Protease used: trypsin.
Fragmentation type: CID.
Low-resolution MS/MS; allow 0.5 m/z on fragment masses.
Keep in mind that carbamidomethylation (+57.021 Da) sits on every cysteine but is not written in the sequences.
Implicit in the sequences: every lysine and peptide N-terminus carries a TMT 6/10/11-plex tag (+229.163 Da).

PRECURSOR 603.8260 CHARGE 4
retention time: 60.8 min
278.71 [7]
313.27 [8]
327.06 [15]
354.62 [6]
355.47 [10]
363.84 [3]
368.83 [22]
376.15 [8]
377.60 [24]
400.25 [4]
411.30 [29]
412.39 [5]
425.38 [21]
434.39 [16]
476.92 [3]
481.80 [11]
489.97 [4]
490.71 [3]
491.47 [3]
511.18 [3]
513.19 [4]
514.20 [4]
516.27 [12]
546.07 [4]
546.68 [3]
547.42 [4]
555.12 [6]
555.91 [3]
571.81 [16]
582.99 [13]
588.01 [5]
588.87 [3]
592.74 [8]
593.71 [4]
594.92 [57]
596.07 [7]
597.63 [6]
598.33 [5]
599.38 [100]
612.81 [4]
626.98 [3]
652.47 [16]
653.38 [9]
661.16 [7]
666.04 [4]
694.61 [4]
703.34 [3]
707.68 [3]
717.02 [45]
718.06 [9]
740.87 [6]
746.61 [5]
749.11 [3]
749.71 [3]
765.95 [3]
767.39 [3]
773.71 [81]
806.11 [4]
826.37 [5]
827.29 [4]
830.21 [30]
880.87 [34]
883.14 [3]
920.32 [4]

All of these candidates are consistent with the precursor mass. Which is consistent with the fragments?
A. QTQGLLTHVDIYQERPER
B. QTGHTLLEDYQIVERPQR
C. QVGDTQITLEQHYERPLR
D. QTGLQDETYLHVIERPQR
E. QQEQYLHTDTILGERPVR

B
The b and y ions that match come to 8 for A, 20 for B, 5 for C, 8 for D and 2 for E.

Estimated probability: 0.99
Marked peaks: y3 +PQR = 400.25, y9^2 = 594.92, y10^2 +D = 652.47, y11^2 +E = 717.02, y12^2 +L = 773.71, y13^2 +L = 830.21, y14^2 +T = 880.87, b3 +QTG = 516.27, b4^2 +H = 327.06, b5^2 +T = 377.60, b6^2 +L = 434.39, precursor-18^4 = 599.38